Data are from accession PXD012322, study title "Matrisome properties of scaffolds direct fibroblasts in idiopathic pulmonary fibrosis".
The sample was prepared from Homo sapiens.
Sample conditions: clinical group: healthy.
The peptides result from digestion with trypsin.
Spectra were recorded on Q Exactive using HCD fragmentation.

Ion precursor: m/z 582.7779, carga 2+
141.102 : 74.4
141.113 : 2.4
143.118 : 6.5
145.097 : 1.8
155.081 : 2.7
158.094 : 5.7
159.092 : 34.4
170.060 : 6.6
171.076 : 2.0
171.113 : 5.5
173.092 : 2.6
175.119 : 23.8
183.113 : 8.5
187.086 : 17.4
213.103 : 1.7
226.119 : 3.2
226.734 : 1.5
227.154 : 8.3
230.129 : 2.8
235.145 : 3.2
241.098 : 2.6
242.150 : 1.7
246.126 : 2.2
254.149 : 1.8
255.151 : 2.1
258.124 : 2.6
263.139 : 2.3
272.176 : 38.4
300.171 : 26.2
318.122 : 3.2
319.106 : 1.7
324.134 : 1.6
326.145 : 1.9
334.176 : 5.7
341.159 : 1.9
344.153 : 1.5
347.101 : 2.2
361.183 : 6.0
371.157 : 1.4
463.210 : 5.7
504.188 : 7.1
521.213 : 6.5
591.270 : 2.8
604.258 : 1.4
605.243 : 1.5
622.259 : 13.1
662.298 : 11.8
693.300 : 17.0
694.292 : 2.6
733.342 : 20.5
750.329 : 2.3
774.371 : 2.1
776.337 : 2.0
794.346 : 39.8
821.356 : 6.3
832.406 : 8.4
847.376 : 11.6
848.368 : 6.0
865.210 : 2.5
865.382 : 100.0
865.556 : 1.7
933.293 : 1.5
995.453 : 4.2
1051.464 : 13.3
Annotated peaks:
ion	m/z
y1+	175.119
y3+	361.183
y4+	521.213
y5+	622.259
y6+	693.300
y7+	794.346
y8+	865.382
y9+	1051.464
b2+	300.171
y1-NH3+	158.094
y3-NH3+	344.153
y4-NH3+	504.188
y7-H2O+	776.337
y8-H2O+	847.376
a2+	272.176
int(AT-CO)	145.097
int(AT-H2O)	155.081
int(AT)	173.092
int(WA-CO)	230.129
int(WA)	258.124
int(TC[Carbamidomethyl]G)	319.106
int(C[Carbamidomethyl]GE)	347.101
W immonium	159.092
Best candidate: IWATATC[Carbamidomethyl]GER, high
Molecular formula: C49H77N15O16S
Calculated monoisotopic mass: 1163.5393 Da
Precursor error: +1.6 ppm
Bond coverage: 8 of 9
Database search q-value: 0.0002
Order taken from the database: G8-E9
Probably co-isolated: GLYVAAQGAC[Carbamidomethyl]R, charge 2, m/z 583.30; its peaks: b2+ 171.113, b3+ 334.176, y4+ 463.210, y5+ 591.270, y7+ 733.342, y8+ 832.406